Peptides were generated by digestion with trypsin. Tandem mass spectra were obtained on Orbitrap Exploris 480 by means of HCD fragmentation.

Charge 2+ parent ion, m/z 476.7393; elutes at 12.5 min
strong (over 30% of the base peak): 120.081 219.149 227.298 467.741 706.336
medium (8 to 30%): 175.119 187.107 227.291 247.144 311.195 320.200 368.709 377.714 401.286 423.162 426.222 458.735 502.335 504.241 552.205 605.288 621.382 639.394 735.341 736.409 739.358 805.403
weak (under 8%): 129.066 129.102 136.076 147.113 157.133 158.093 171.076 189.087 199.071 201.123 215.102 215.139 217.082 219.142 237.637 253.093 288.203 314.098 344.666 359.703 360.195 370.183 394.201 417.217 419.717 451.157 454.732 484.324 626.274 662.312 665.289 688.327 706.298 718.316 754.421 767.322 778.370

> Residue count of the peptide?
8 amino acid residues.

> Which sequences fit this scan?
VTFSDDIR (fairly high)

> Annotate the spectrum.
120.081: imm(F)
158.093: y1-NH3
175.119: y1
201.123: b2
288.203: y2
320.200: a3
417.217: b4-H2O
605.288: y5

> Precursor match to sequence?
Error -2.2 ppm vs. calculated m/z 476.7404.